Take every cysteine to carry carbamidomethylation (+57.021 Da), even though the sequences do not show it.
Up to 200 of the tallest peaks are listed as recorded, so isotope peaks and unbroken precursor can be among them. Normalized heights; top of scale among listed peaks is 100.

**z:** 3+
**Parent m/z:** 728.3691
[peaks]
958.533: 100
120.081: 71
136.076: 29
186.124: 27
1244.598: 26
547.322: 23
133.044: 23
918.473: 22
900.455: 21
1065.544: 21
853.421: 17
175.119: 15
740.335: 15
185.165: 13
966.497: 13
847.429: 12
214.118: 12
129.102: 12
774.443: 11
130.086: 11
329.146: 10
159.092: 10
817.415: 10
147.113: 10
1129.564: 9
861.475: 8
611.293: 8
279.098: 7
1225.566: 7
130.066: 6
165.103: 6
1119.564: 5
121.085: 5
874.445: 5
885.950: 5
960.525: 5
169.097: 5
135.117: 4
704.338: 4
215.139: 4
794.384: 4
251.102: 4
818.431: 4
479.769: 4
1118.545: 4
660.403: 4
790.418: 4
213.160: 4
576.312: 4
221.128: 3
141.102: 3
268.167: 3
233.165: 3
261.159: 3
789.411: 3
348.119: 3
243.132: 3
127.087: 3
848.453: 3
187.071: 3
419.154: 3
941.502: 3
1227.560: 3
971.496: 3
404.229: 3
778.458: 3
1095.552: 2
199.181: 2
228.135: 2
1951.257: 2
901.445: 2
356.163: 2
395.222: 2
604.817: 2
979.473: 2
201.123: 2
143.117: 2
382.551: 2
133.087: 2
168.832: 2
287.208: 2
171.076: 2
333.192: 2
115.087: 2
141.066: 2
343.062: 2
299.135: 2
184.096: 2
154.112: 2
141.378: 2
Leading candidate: DDRLGFLTFCPSNLGTTIR
Est. probability: 99%
Chemical formula: C95H151N27O30S; Monoisotopic mass: 2182.0841 Da; Matched intensity: 53%; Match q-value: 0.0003; Order not fixed by the main ion series: D1-F6, G15-I18
Peaks accounted for: 175.119 is y1, 547.322 is y5, 660.403 is y6, 774.443 is y7, 861.475 is y8, 958.533 is y9, 479.769 is y9^2, 1118.545 is y10, 704.338 is b6, 817.415 is b7, 918.473 is b8, 1065.544 is b9, 1225.566 is b10, 186.124 is y3-H2O^2, 941.502 is y9-NH3, 900.455 is b8-H2O, 901.445 is b8-NH3, 215.139 is LT internal, 228.135 is NL internal, 233.165 is FL-CO internal, 261.159 is FL internal, 299.135 is PSN internal, 120.081 is imm F, 133.044 is imm C(cam), 121.085 is imm F 13C

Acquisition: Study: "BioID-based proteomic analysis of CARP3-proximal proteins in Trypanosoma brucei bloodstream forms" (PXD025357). Organism(s): Trypanosoma brucei. Experimental condition: material: cells; time: bloodstream form. Enzyme used for proteolysis: trypsin. Measured on Q Exactive. Peaks come from MaxQuant's processed lists, in which most multiply charged fragments are given as 1+.